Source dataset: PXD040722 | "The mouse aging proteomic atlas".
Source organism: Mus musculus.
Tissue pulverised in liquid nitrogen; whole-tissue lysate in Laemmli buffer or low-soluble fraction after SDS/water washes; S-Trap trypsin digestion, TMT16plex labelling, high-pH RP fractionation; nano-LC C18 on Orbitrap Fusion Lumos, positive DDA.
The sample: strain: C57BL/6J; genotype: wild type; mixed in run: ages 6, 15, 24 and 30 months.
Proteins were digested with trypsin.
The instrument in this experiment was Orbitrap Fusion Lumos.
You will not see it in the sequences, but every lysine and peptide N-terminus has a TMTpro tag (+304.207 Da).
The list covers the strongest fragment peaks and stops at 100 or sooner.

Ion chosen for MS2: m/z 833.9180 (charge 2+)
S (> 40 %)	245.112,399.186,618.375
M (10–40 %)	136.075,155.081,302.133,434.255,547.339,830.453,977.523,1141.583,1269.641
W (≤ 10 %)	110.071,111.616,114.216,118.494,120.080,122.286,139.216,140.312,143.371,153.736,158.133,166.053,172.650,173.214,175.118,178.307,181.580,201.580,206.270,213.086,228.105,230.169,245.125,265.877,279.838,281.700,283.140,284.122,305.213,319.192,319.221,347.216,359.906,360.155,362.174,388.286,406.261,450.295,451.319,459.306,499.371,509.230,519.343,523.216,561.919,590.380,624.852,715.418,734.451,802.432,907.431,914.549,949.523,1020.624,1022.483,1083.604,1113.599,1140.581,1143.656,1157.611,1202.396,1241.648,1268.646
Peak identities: y2+ (245.112), y3+ (302.133), y4+ (399.186), b1+ (434.255), b2+ (547.339), b3+ (618.375), b5+ (830.453), b6+ (977.523), b7+ (1140.581), b8+ (1268.646), y3-H2O+ (284.122), y5-H2O+ (509.230), a1+ (406.261), a2+ (519.343), a3+ (590.380), a6+ (949.523), int. PG (155.081), int. PD (213.086), int. QPG (283.140), int. PDF (360.155), int. PDFY (523.216), imm. F (120.080), imm. Y (136.075), cleaved tag (305.213)
Best match: ELAPDFYQPGPE 0.99
Theoretical neutral mass: 1665.8211 Da; Explained intensity: 69%; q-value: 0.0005; Protein's organism: Mus musculus; Precursor neutral mass: 1665.821 Da; Termini: one end was not made by the enzyme